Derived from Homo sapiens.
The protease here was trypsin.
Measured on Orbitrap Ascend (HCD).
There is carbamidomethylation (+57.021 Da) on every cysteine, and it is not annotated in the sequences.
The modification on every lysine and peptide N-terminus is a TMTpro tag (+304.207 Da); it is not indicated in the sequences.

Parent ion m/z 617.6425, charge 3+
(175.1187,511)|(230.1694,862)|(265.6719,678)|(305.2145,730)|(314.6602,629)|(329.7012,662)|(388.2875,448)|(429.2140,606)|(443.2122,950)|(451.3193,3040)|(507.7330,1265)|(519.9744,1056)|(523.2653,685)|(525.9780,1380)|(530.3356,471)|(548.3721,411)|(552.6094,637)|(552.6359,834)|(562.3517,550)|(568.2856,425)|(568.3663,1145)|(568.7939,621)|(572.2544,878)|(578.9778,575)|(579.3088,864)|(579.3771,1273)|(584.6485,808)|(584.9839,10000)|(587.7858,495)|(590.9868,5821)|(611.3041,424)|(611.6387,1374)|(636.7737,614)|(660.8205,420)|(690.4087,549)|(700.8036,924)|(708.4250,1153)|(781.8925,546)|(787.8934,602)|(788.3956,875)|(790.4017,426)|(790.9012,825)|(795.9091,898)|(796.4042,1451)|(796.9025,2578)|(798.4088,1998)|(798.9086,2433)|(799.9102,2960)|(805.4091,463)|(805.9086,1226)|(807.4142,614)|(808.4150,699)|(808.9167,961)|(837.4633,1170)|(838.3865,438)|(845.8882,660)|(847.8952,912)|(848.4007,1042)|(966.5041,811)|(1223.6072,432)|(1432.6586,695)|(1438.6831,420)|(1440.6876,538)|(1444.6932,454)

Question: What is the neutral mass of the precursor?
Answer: With 1.00728 as the proton mass, (m/z − 1.00728) × 3 = 1849.906 Da.

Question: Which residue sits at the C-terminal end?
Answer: That is lysine (K).

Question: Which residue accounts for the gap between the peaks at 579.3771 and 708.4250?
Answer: The step is 129.0479; glutamate (E) has residue mass 129.0426 and matches it.

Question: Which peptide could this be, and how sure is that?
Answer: RS[+79.9663]QEEEEQK [0.99]

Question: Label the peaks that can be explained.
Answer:
  451.3193 y(1)
  579.3771 y(2)
  708.4250 y(3)
  837.4633 y(4)
  966.5041 y(5)
  1223.6072 y(7)
  314.6602 b(2)(2+)
  443.2122 b(4)(2+)
  507.7330 b(5)(2+)
  572.2544 b(6)(2+)
  636.7737 b(7)(2+)
  700.8036 b(8)(2+)
  562.3517 y(2)-17
  690.4087 y(3)-18
  530.3356 b(2)-98
  265.6719 b(2)-98(2+)
  329.7012 b(3)-98(2+)
  523.2653 b(6)-98(2+)
  587.7858 b(7)-98(2+)
  584.9839 p-98(3+)
  611.6387 p-18(3+)
  305.2145 tag ion

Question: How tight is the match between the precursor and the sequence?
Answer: With a calculated m/z of 617.6429, the error comes to -0.6 ppm.